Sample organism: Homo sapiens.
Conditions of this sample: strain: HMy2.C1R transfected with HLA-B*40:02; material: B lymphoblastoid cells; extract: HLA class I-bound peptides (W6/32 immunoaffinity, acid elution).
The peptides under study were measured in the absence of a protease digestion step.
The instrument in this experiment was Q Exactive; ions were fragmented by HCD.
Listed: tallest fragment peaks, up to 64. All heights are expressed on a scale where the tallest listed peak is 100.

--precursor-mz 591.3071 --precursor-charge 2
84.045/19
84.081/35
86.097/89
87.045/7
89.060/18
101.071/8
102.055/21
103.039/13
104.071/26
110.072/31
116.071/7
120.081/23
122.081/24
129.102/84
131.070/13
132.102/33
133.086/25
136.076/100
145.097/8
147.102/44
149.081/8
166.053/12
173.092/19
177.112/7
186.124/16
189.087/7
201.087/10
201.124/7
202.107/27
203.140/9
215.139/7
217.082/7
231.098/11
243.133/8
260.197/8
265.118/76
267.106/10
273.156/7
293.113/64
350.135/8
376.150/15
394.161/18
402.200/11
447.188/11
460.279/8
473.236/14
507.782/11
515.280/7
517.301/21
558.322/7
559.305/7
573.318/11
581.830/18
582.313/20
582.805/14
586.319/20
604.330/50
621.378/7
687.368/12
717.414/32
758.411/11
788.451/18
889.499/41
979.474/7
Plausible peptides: {"YETALSGKEAL": 0.99}
Modifications: none
Molecular formula: C52H84N12O19
Calculated monoisotopic mass: 1180.5976 Da
Share of listed intensity explained: 58%
Bond coverage: 8 of 10
From protein: CDK5 regulatory subunit-associated protein 2 (CDK5RAP2, Q96SN8)
Protein positions: 369-379
Species: Homo sapiens
Interpreted peaks:
mz,ion
84.05,imm(E-H2O)
84.08,imm(K-NH3)
86.10,imm(L/I)
102.06,imm(E)
132.10,y1
136.08,imm(Y)
145.10,internal-TA-CO
173.09,internal-TA
186.12,internal-GK
201.09,internal-EA
201.12,internal-LS
203.14,y2
231.10,internal-ET
265.12,a2
273.16,internal-SGK
293.11,b2
376.15,b3-H2O
394.16,b3
402.20,internal-SGKE
447.19,b4-H2O
460.28,y4
517.30,y5
586.32,y6-H2O
604.33,y6
717.41,y7
788.45,y8
889.50,y9
979.47,b9